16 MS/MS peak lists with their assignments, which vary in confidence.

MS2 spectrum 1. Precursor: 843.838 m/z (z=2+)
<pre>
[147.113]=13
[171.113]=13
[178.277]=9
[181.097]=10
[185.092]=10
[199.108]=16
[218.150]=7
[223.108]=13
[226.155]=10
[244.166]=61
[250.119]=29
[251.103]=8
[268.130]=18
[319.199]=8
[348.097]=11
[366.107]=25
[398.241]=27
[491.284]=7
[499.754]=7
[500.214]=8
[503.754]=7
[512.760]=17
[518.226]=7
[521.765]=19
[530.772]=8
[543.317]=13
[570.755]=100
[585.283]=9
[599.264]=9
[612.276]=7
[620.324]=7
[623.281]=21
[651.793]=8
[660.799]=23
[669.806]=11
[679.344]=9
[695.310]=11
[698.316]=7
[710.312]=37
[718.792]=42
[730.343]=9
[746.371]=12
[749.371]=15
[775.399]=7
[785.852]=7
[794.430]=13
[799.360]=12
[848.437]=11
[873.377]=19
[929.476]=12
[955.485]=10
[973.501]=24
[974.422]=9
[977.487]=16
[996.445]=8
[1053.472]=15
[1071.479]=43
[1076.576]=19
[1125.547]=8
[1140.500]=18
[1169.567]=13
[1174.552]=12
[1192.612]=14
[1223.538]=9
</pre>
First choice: YSPTS[Phospho]PTYSPTT[Phospho]PK
Certainty: 0.60
Lower-ranked matches: YSPTS[Phospho]PTYS[Phospho]PTTPK [0.25]; YSPTS[Phospho]PTYSPT[Phospho]TPK [0.10]
Localization is not certain.
Peak assignments under the best match: 147.113 -> y1+, 244.166 -> y2+, 623.281 -> y5+, 710.312 -> y6+, 873.377 -> y7+, 974.422 -> y8+, 1071.479 -> y9+, 718.792 -> y12++, 251.103 -> b2+, 226.155 -> y2-H2O+, 775.399 -> y7-H3PO4+, 973.501 -> y9-H3PO4+, 1053.472 -> y9-H2O+, 1140.500 -> y10-H3PO4+, 570.755 -> y10-H3PO4++, 669.806 -> y12-H3PO4++, 518.226 -> b5-H3PO4+, 223.108 -> a2+, 171.113 -> int. PT-CO, 181.097 -> int. PT-H2O, 185.092 -> int. SP, 199.108 -> int. PT, 348.097 -> int. PTS[Phospho]-H2O, 366.107 -> int. PTS[Phospho]

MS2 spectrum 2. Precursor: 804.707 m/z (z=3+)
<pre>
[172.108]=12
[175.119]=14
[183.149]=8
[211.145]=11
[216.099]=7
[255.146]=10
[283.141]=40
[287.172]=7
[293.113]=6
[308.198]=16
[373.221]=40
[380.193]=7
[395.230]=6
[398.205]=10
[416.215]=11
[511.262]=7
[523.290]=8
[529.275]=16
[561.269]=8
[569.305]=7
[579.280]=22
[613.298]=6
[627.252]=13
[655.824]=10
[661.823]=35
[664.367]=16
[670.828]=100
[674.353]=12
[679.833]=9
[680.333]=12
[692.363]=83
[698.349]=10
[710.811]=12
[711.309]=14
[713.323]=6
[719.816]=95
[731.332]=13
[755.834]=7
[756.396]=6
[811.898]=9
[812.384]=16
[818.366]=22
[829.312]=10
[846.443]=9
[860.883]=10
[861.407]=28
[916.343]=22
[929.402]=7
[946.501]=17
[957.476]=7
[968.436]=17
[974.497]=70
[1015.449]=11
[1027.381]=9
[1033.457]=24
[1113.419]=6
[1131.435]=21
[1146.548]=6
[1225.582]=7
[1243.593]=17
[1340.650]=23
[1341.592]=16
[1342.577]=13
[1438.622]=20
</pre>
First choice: TGKEYIPGQPPLSQSSDSS[Phospho]PTR
Certainty: 0.75
Lower-ranked matches: TGKEYIPGQPPLSQSSDS[Phospho]SPTR [0.25]
Localization is not certain.
Peak assignments under the best match: 175.119 -> y1+, 373.221 -> y3+, 627.252 -> y5+, 829.312 -> y7+, 916.343 -> y8+, 1131.435 -> y10+, 1438.622 -> y13+, 719.816 -> y13++, 860.883 -> y16++, 287.172 -> b3+, 416.215 -> b4+, 579.280 -> b5+, 692.363 -> b6+, 846.443 -> b8+, 974.497 -> b9+, 529.275 -> y5-H3PO4+, 731.332 -> y7-H3PO4+, 818.366 -> y8-H3PO4+, 1027.381 -> y9-NH3+, 1033.457 -> y10-H3PO4+, 1113.419 -> y10-H2O+, 1146.548 -> y11-H3PO4+, 1243.593 -> y12-H3PO4+, 1340.650 -> y13-H3PO4+, 670.828 -> y13-H3PO4++, 710.811 -> y13-H2O++, 711.309 -> y13-NH3++, 811.898 -> y16-H3PO4++, 398.205 -> b4-H2O+, 561.269 -> b5-H2O+, 674.353 -> b6-H2O+, 957.476 -> b9-NH3+, 664.367 -> a6+, 946.501 -> a9+, 183.149 -> int. IP-CO, 211.145 -> int. IP, 216.099 -> int. SQ, 283.141 -> int. PGQ, 293.113 -> int. EY, 308.198 -> int. PPL, 380.193 -> int. PGQP, 395.230 -> int. PPLS, 523.290 -> int. PPLSQ

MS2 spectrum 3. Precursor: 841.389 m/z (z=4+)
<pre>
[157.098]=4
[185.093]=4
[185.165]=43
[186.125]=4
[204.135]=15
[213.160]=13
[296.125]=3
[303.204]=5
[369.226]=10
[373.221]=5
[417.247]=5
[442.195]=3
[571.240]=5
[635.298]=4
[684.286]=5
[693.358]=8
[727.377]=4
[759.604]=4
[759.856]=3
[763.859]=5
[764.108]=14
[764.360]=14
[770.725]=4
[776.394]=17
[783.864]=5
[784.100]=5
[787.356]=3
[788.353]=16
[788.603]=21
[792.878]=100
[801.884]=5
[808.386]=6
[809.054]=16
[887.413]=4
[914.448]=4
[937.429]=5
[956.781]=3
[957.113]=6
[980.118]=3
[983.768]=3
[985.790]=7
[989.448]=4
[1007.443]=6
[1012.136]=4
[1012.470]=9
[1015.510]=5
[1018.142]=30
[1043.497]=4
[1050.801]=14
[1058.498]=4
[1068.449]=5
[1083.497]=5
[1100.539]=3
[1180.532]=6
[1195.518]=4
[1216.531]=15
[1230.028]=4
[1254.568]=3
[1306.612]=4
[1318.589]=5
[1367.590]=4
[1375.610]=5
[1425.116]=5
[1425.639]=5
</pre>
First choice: no reliable match

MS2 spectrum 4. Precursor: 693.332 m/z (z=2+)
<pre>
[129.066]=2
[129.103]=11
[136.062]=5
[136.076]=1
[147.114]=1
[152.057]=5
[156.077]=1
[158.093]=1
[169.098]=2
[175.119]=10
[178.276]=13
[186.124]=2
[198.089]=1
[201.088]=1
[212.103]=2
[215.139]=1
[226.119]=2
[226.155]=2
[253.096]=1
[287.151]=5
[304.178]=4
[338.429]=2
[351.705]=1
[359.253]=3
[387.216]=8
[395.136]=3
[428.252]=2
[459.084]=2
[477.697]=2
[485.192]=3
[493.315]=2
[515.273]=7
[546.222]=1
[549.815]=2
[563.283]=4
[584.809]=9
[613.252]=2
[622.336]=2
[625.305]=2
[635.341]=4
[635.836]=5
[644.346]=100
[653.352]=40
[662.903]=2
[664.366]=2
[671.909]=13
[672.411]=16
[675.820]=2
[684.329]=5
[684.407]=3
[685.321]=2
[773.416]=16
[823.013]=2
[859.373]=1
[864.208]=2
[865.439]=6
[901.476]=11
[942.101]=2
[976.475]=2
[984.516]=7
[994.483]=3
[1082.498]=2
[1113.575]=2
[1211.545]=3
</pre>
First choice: FRT[Phospho]QPITSAER
Certainty: 0.99
Peak assignments: 175.119 -> y1+, 563.283 -> y5+, 773.416 -> y7+, 387.216 -> y7++, 901.476 -> y8+, 304.178 -> b2+, 485.192 -> b3+, 613.252 -> b4+, 1082.498 -> b9+, 1211.545 -> b10+, 158.093 -> y1-NH3+, 287.151 -> b2-NH3+, 515.273 -> b4-H3PO4+, 1113.575 -> b10-H3PO4+, 644.346 -> precursor-H3PO4++, 684.329 -> precursor-H2O++, 201.088 -> int. AE, 215.139 -> int. IT, 226.119 -> int. QP

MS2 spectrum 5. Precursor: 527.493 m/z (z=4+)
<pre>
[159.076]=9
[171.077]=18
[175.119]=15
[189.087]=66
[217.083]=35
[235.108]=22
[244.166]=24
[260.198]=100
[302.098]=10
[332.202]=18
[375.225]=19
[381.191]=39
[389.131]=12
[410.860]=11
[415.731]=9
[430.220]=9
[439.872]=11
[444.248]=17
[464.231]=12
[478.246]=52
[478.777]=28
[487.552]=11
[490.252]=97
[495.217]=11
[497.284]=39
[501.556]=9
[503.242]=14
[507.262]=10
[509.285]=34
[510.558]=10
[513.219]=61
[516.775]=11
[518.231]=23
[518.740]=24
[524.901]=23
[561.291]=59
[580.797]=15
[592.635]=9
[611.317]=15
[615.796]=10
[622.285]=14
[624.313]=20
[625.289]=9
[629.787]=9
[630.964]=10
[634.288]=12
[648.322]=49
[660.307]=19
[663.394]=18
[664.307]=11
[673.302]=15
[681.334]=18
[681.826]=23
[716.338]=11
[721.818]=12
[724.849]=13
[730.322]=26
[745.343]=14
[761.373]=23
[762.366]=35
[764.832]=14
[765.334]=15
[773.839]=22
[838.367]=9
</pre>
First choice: SESNKRKS[Phospho]NFSNSADDIK
Certainty: 0.70
Lower-ranked matches: SES[Phospho]NKRKSNFSNSADDIK [0.20]
Localization is not certain.
Peak assignments under the best match: 260.198 -> y2+, 375.225 -> y3+, 490.252 -> y4+, 561.291 -> y5+, 648.322 -> y6+, 762.366 -> y7+, 630.964 -> y16+++, 217.083 -> b2+, 415.731 -> b7++, 629.787 -> b10++, 673.302 -> b11++, 730.322 -> b12++, 773.839 -> b13++, 745.343 -> y7-NH3+, 507.262 -> b9-H3PO4++, 580.797 -> b10-H3PO4++, 624.313 -> b11-H3PO4++, 681.334 -> b12-H3PO4++, 724.849 -> b13-H3PO4++, 764.832 -> b13-H2O++, 189.087 -> a2+, 159.076 -> int. SA, 235.108 -> int. FS, 302.098 -> int. ADD, 389.131 -> int. SADD, 681.826 -> b12-H3PO4++ isotope, 765.334 -> b13-H2O++ isotope

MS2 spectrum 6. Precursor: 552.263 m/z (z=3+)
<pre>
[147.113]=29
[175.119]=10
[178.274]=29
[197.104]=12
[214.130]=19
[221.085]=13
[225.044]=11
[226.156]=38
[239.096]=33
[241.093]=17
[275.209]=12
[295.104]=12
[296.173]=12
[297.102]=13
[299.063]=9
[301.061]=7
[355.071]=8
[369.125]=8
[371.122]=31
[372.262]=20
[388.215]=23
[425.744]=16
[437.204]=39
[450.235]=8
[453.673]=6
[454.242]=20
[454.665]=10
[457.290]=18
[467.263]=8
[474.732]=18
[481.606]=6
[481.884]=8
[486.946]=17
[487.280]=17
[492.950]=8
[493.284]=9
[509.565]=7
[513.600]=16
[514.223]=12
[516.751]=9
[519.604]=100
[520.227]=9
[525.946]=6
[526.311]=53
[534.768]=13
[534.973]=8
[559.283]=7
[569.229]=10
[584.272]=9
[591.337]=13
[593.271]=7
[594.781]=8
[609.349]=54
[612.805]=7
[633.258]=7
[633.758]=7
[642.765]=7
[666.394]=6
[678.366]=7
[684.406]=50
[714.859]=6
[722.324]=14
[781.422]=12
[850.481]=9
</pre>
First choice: GRPSKT[Phospho]PS[Phospho]PSQPKK
Certainty: 0.85
Lower-ranked matches: GRPS[Phospho]KTPS[Phospho]PSQPKK [0.10]
Localization is not certain.
Peak assignments under the best match: 147.113 -> y1+, 275.209 -> y2+, 372.262 -> y3+, 684.406 -> y6+, 474.732 -> y8++, 214.130 -> b2+, 526.311 -> b5+, 666.394 -> y6-H2O+, 850.481 -> y8-H3PO4+, 425.744 -> y8-H3PO4++, 197.104 -> b2-NH3+, 609.349 -> b6-H3PO4+, 437.204 -> b8-H3PO4++, 569.229 -> b10-H2O++, 593.271 -> b11-H3PO4++, 633.258 -> b11-H2O++, 519.604 -> precursor-H3PO4+++, 226.156 -> int. PK, 633.758 -> b11-H2O++ isotope

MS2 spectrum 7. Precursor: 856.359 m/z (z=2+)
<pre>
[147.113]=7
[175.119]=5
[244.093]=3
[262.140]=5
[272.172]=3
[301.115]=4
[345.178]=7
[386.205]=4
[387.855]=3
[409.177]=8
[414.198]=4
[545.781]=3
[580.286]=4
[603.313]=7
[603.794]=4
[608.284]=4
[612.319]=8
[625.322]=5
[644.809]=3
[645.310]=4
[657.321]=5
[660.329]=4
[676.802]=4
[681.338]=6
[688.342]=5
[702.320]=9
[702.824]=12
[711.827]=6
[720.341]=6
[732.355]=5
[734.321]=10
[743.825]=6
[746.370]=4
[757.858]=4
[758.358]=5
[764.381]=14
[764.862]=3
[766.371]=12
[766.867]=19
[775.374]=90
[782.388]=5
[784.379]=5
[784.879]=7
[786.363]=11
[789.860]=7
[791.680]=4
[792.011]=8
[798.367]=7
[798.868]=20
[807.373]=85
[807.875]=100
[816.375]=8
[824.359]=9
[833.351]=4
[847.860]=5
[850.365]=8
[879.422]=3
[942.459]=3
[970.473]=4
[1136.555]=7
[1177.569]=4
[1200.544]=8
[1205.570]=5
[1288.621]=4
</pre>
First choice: SSGS[Phospho]LGHRPSQEM[Oxidation]DK
Certainty: 0.75
Lower-ranked matches: S[Phospho]SGSLGHRPSQEM[Oxidation]DK [0.20]
Localization is not certain.
Peak assignments under the best match: 147.113 -> y1+, 262.140 -> y2+, 409.177 -> y3+, 850.365 -> y7+, 1200.544 -> y10+, 657.321 -> y11++, 345.178 -> y3-CH4SO+, 786.363 -> y7-CH4SO+, 942.459 -> y8-CH4SO+, 1136.555 -> y10-CH4SO+, 625.322 -> y11-CH4SO++, 720.341 -> y13-H3PO4++, 301.115 -> b4-H3PO4+, 414.198 -> b5-H3PO4+, 608.284 -> b7-H3PO4+, 764.381 -> b8-H3PO4+, 1205.570 -> b12-H3PO4+, 676.802 -> b13-H3PO4++, 734.321 -> b14-H3PO4++, 807.373 -> precursor-H3PO4++, 824.359 -> precursor-CH4SO++, 807.875 -> precursor-H3PO4++ isotope

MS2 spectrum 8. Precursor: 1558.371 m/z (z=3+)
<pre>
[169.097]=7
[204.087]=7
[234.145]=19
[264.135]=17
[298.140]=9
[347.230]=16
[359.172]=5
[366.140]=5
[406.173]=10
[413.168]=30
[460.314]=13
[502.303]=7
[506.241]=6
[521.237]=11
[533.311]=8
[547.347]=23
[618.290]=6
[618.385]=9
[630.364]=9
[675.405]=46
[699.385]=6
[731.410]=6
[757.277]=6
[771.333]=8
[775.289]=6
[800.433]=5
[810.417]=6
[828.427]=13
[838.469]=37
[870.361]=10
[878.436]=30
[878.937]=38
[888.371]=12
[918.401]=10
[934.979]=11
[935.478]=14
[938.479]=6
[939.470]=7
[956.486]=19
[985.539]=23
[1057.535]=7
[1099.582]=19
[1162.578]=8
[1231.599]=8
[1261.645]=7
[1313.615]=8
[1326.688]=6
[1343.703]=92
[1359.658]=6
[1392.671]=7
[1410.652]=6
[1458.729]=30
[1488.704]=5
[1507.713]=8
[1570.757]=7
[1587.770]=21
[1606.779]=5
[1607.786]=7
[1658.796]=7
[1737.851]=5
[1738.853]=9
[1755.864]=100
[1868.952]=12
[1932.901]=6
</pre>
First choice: EQS[Phospho]PPPPLQTSSGAEVMDVGSGGDGQSELPAEDPFNFYGASLLSK
Certainty: 0.55
Lower-ranked matches: EQSPPPPLQTSSGAEVMDVGS[Phospho]GGDGQSELPAEDPFNFYGASLLSK [0.15]; EQSPPPPLQTSSGAEVMDVGSGGDGQS[Phospho]ELPAEDPFNFYGASLLSK [0.10]; EQSPPPPLQTSS[Phospho]GAEVMDVGSGGDGQSELPAEDPFNFYGASLLSK [0.10]
Localization is not certain.
Peak assignments under the best match: 234.145 -> y2+, 347.230 -> y3+, 460.314 -> y4+, 547.347 -> y5+, 618.385 -> y6+, 675.405 -> y7+, 838.469 -> y8+, 985.539 -> y9+, 1099.582 -> y10+, 1343.703 -> y12+, 1458.729 -> y13+, 1587.770 -> y14+, 1658.796 -> y15+, 1755.864 -> y16+, 878.436 -> y16++, 1868.952 -> y17+, 934.979 -> y17++, 1326.688 -> y12-NH3+, 1570.757 -> y14-NH3+, 1737.851 -> y16-H2O+, 1313.615 -> y26-NH3++, 521.237 -> b5-H3PO4+, 618.290 -> b6-H3PO4+, 828.427 -> b8-H3PO4+, 956.486 -> b9-H3PO4+, 1057.535 -> b10-H3PO4+, 1231.599 -> b12-H3PO4+, 1359.658 -> b14-H3PO4+, 1488.704 -> b15-H3PO4+, 1932.901 -> b19-H3PO4+, 169.097 -> int. PA, 298.140 -> int. PAE, 359.172 -> int. PFN, 413.168 -> int. PAED, 502.303 -> int. PPPPL, 506.241 -> int. PFNF, 533.311 -> int. PPPLQ, 630.364 -> int. PPPPLQ, 878.937 -> y16++ isotope, 935.478 -> y17++ isotope, 1738.853 -> y16-H2O+ isotope

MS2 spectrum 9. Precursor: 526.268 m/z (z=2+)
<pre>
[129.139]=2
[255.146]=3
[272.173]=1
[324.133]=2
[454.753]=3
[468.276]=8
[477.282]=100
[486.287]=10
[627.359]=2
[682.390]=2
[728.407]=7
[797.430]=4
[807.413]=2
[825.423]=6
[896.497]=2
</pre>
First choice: unknown

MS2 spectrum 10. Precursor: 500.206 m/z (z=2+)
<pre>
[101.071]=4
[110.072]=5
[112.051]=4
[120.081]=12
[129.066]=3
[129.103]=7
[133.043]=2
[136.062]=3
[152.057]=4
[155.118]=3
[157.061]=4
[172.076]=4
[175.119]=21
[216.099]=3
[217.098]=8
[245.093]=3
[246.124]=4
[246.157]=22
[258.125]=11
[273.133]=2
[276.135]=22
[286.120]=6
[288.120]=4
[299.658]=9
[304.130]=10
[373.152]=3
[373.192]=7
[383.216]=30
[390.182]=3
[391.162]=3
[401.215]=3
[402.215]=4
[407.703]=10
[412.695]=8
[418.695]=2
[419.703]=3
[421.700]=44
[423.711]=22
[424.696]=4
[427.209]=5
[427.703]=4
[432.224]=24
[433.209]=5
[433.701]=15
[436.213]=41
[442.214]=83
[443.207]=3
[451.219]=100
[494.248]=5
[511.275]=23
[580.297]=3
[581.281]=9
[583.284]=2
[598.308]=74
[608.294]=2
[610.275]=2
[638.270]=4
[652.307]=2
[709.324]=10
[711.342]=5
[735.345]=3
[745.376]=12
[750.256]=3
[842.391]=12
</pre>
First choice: SS[Phospho]FSQHAR
Certainty: 0.80
Lower-ranked matches: S[Phospho]SFSQHAR [0.15]
Localization is not certain.
Peak assignments under the best match: 175.119 -> y1+, 246.157 -> y2+, 383.216 -> y3+, 511.275 -> y4+, 598.308 -> y5+, 299.658 -> y5++, 745.376 -> y6+, 373.192 -> y6++, 494.248 -> y4-NH3+, 580.297 -> y5-H2O+, 581.281 -> y5-NH3+, 407.703 -> y7-H3PO4++, 157.061 -> b2-H3PO4+, 304.130 -> b3-H3PO4+, 391.162 -> b4-H3PO4+, 451.219 -> precursor-H3PO4++, 216.099 -> int. SQ, 101.071 -> Q immonium, 110.072 -> H immonium, 120.081 -> F immonium

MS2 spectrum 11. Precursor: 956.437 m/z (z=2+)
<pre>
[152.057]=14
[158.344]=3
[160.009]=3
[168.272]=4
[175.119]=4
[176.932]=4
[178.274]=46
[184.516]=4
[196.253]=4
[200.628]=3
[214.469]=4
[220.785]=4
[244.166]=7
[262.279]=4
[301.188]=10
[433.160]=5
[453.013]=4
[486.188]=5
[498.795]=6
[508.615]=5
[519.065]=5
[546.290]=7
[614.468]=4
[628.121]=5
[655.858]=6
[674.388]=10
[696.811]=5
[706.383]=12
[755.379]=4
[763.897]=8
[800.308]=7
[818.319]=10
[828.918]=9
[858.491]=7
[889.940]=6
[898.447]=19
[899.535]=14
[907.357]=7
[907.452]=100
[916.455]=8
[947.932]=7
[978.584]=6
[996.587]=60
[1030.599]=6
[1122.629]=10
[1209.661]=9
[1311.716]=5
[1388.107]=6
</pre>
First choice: ASEDTTSGS[Phospho]PPKKSSAGPK
Certainty: 0.85
Lower-ranked matches: ASEDTTS[Phospho]GSPPKKSSAGPK [0.10]
Localization is not certain.
Peak assignments under the best match: 244.166 -> y2+, 301.188 -> y3+, 546.290 -> y6+, 674.388 -> y7+, 899.535 -> y9+, 996.587 -> y10+, 498.795 -> y10++, 755.379 -> y15++, 978.584 -> y10-H2O+, 1122.629 -> y12-H3PO4+, 1209.661 -> y13-H3PO4+, 655.858 -> y14-H3PO4++, 706.383 -> y15-H3PO4++, 763.897 -> y16-H3PO4++, 486.188 -> b5-H2O+, 818.319 -> b9-H3PO4+, 907.452 -> precursor-H3PO4++, 947.932 -> precursor-NH3++, 433.160 -> int. SEDT

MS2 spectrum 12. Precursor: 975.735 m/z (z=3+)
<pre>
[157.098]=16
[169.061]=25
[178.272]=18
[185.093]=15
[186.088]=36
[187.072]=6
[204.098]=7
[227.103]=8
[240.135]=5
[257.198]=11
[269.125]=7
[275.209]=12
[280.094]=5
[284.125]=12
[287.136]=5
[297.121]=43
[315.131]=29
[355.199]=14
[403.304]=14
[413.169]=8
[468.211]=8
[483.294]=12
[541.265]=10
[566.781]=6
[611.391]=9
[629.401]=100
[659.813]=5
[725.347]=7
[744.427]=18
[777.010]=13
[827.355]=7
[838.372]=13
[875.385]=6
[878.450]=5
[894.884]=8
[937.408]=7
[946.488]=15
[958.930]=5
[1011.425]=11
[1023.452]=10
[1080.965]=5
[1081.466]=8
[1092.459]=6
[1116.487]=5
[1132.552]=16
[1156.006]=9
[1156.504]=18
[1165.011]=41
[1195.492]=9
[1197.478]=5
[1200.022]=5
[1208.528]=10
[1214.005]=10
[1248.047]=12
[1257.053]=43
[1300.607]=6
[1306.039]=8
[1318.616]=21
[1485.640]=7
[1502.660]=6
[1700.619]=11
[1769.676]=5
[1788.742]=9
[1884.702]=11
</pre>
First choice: EGQPSPADEKGNDS[Phospho]DGEGESDDPEKKK
Certainty: 0.99
Peak assignments: 275.209 -> y2+, 403.304 -> y3+, 629.401 -> y5+, 744.427 -> y6+, 946.488 -> y8+, 1132.552 -> y10+, 566.781 -> y10++, 1318.616 -> y12+, 659.813 -> y12++, 1214.005 -> y22++, 1306.039 -> y24++, 187.072 -> b2+, 315.131 -> b3+, 257.198 -> y2-H2O+, 611.391 -> y5-H2O+, 1300.607 -> y12-H2O+, 1502.660 -> y14-H3PO4+, 894.884 -> y17-H3PO4++, 958.930 -> y18-H3PO4++, 1023.452 -> y19-H3PO4++, 1080.965 -> y20-H3PO4++, 1116.487 -> y21-H3PO4++, 1165.011 -> y22-H3PO4++, 1208.528 -> y23-H3PO4++, 1257.053 -> y24-H3PO4++, 169.061 -> b2-H2O+, 297.121 -> b3-H2O+, 287.136 -> a3+, 157.098 -> int. PS-CO, 185.093 -> int. PS, 186.088 -> int. GQ, 227.103 -> int. PE, 284.125 -> int. PAD, 355.199 -> int. PEK, 413.169 -> int. PADE, 468.211 -> int. PSPAD, 483.294 -> int. PEKK, 541.265 -> int. PADEK, 1081.466 -> y20-H3PO4++ isotope

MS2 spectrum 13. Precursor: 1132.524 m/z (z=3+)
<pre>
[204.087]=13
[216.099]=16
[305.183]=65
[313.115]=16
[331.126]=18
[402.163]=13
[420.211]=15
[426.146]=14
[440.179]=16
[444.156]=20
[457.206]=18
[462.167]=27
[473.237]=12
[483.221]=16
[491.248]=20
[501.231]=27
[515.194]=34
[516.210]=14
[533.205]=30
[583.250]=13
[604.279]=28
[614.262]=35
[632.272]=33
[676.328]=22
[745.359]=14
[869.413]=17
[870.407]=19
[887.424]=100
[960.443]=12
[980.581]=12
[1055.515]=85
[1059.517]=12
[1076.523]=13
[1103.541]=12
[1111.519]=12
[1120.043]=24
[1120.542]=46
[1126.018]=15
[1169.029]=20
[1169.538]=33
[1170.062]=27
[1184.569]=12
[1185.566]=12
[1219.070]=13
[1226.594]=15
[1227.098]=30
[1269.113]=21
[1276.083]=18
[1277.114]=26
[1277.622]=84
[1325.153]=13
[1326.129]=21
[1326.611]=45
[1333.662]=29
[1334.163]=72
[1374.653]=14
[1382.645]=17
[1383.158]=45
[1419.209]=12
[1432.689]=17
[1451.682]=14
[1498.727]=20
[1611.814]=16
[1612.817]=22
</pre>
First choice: no confident match

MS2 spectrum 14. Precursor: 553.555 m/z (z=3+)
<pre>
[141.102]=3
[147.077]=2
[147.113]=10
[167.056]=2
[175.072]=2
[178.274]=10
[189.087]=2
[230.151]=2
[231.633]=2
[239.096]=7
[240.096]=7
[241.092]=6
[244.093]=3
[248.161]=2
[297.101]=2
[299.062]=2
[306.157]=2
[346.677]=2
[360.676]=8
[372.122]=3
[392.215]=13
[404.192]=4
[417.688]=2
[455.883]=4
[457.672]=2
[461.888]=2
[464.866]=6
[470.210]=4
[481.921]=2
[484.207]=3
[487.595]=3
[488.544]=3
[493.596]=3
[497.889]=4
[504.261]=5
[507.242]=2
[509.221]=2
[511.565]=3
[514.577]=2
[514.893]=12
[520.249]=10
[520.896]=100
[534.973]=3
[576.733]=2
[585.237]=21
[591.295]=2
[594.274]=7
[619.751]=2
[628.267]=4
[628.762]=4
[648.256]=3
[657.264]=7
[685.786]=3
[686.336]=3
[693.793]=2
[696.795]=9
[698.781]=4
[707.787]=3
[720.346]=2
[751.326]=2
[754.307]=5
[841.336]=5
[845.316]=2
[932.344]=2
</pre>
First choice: S[Phospho]VHREESC[Carbamidomethyl]SDSGTK
Certainty: 0.99
Peak assignments: 147.113 -> y1+, 248.161 -> y2+, 392.215 -> y4+, 507.242 -> y5+, 594.274 -> y6+, 754.307 -> y7+, 841.336 -> y8+, 628.267 -> y11++, 696.795 -> y12++, 464.866 -> y12+++, 497.889 -> y13+++, 230.151 -> y2-H2O+, 619.751 -> y11-NH3++, 306.157 -> b3-H3PO4+, 231.633 -> b4-H3PO4++, 591.295 -> b5-H3PO4+, 720.346 -> b6-H3PO4+, 360.676 -> b6-H3PO4++, 404.192 -> b7-H3PO4++, 484.207 -> b8-H3PO4++, 585.237 -> b10-H3PO4++, 657.264 -> b12-H3PO4++, 707.787 -> b13-H3PO4++, 520.896 -> precursor-H3PO4+++, 628.762 -> y11++ isotope

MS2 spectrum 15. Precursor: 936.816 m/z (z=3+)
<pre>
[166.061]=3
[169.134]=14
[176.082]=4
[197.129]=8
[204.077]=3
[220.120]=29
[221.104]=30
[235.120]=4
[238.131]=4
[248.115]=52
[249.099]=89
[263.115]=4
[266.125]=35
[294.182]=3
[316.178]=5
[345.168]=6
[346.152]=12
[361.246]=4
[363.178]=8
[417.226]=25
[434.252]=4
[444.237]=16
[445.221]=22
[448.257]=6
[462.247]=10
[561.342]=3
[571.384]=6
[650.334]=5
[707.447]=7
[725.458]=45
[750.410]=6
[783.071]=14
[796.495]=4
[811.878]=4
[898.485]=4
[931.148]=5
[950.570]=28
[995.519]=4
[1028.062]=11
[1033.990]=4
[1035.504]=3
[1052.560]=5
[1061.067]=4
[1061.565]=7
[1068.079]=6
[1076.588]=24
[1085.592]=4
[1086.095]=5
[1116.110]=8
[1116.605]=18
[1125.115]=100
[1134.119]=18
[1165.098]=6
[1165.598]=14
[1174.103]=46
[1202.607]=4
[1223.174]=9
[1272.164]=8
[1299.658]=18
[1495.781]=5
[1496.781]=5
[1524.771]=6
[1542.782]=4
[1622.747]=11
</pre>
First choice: unidentified

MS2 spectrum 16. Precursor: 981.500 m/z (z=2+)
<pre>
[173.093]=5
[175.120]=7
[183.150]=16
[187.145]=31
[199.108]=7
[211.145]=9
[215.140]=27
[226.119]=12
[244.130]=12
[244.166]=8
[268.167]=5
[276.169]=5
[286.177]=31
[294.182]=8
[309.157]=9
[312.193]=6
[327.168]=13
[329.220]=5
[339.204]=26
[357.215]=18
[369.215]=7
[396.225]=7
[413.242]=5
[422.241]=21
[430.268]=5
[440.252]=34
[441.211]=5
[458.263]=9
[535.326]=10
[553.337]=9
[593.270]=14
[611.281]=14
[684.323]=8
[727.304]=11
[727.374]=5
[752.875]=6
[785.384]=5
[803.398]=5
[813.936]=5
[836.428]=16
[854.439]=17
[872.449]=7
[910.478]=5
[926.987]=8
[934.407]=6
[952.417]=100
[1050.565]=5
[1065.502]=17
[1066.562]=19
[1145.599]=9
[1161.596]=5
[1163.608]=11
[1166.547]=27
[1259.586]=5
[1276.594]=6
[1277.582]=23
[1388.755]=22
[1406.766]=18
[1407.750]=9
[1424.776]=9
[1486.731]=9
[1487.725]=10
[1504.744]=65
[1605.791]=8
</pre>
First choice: TIAATPIQTLPQSQST[Phospho]PK
Certainty: 0.55
Lower-ranked matches: TIAATPIQTLPQSQS[Phospho]TPK [0.30]; TIAATPIQTLPQS[Phospho]QSTPK [0.15]
Localization is not certain.
Peak assignments under the best match: 244.166 -> y2+, 727.304 -> y6+, 952.417 -> y8+, 1065.502 -> y9+, 1166.547 -> y10+, 1504.744 -> y13+, 752.875 -> y13++, 1605.791 -> y14+, 803.398 -> y14++, 215.140 -> b2+, 286.177 -> b3+, 357.215 -> b4+, 458.263 -> b5+, 854.439 -> y8-H3PO4+, 934.407 -> y8-H2O+, 1276.594 -> y11-H2O+, 1277.582 -> y11-NH3+, 1406.766 -> y13-H3PO4+, 1486.731 -> y13-H2O+, 1487.725 -> y13-NH3+, 268.167 -> b3-H2O+, 339.204 -> b4-H2O+, 440.252 -> b5-H2O+, 187.145 -> a2+, 329.220 -> a4+, 430.268 -> a5+, 173.093 -> int. AT, 183.150 -> int. PI-CO, 199.108 -> int. TP, 211.145 -> int. PI, 226.119 -> int. PQ, 244.130 -> int. AAT, 294.182 -> int. TPI-H2O, 312.193 -> int. TPI, 441.211 -> int. PQSQ, 553.337 -> int. PIQTL, 1407.750 -> y13-H3PO4+ isotope

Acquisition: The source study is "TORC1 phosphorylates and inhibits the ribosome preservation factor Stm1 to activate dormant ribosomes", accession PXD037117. Organisms in this study: Saccharomyces cerevisiae and Homo sapiens. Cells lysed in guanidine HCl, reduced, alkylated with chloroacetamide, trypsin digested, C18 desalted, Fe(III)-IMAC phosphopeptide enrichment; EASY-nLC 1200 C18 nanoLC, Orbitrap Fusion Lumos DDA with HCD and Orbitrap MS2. MS/MS acquired on Orbitrap Fusion Lumos.